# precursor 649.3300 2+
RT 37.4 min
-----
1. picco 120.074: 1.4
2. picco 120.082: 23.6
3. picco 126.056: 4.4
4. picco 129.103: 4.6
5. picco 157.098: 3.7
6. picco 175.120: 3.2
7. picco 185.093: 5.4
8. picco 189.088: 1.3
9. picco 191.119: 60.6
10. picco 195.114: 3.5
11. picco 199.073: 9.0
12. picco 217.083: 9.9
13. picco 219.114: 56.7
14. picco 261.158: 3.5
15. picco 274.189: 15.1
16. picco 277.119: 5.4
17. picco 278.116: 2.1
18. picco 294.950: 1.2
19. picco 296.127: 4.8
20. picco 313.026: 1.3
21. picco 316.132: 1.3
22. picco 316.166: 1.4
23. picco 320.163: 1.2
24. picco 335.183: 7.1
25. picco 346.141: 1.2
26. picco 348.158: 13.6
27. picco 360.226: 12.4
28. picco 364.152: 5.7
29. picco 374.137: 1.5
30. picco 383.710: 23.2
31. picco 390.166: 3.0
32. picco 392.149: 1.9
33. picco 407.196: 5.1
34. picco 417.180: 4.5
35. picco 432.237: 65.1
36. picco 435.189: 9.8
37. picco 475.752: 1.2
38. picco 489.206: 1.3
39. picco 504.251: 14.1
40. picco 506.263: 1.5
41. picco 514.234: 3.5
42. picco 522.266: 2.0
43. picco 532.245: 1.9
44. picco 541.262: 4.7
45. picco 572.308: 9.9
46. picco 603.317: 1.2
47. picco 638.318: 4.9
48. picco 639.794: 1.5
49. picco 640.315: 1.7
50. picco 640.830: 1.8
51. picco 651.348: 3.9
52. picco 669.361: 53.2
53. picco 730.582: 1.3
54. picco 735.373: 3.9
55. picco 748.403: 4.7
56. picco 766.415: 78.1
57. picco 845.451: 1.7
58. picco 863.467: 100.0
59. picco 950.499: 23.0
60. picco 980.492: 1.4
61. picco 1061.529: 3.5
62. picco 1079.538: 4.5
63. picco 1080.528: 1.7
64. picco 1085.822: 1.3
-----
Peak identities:
261.158 y(3) +GGK
360.226 y(4) +V
572.308 y(6) +PD
669.361 y(7) +P
335.183 y(7) 2+
766.415 y(8) +P
383.710 y(8) 2+
863.467 y(9) +P
432.237 y(9) 2+
950.499 y(10) +S
475.752 y(10) 2+
1079.538 y(11) +E
219.114 b(2) +AF
348.158 b(3) +E
435.189 b(4) +S
532.245 b(5) +P
129.103 y(1)-H2O
651.348 y(7)-H2O
748.403 y(8)-H2O
845.451 y(9)-H2O
1061.529 y(11)-H2O
417.180 b(4)-H2O
514.234 b(5)-H2O
191.119 a(2)
320.163 a(3)
407.196 a(4)
504.251 a(5)
157.098 int VG
185.093 int SP
189.088 int ES-CO
195.114 int PP
199.073 int ES-H2O
217.083 int ES
277.119 int FE
346.141 int FES-H2O
364.152 int FES
506.263 int PPPDV
603.317 int PPPPDV
120.082 F immonium
Best match: AFESPPPPDVGGK (confident)
Modifications: none; Elemental formula: C59H88N14O19; Calculated mass: 1296.6350 Da; Error: +8.0 ppm; Matched intensity: 90%; Cleavages seen: 8 of 12; Protein: Protrudin (ZFYVE27, Q5T4F4); Position in protein: 242-254; Protein's organism: Homo sapiens

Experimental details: The sample was taken from Homo sapiens. Frag. method: HCD.